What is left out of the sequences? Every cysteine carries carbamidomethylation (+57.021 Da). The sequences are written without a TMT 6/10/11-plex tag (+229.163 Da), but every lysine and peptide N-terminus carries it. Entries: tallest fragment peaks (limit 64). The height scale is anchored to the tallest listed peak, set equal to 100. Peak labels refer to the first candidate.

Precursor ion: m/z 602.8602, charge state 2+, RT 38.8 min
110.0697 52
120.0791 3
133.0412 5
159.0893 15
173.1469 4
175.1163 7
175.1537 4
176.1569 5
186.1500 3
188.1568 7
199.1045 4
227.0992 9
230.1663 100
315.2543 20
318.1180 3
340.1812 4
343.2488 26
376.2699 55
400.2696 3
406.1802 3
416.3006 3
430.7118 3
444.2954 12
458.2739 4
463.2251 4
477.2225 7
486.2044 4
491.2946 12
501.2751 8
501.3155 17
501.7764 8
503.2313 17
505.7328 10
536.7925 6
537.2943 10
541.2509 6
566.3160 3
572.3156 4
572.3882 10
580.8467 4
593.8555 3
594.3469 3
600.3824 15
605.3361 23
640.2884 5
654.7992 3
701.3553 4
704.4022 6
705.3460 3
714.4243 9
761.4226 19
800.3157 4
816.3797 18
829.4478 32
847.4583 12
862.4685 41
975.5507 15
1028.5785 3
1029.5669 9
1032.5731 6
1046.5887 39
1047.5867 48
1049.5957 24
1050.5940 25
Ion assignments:
tag ion: 230.1663
a1: 315.2543
b1: 343.2488
y1: 376.2699
a2: 416.3006
b2: 444.2954
y2: 491.2946
b3: 501.3155
a4: 572.3882
precursor-H2O^2: 593.8555
precursor-NH3^2: 594.3469
b4: 600.3824
y3: 605.3361
y4: 704.4022
b5: 714.4243
y5: 761.4226
b6: 829.4478
y6: 862.4685
Top candidate: LTGVNDK
Probability correct: 99%
Molecular formula: C47[13C]8H95N11[15N]2O16 | Precursor mass error: -14.1 ppm | Explained intensity: 48% | Backbone bonds with an ion: 6 of 6 | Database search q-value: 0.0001

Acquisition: Species sampled: Mus musculus. Digestion enzyme: trypsin. Precursors were fragmented using HCD; instrument: Orbitrap Exploris 240.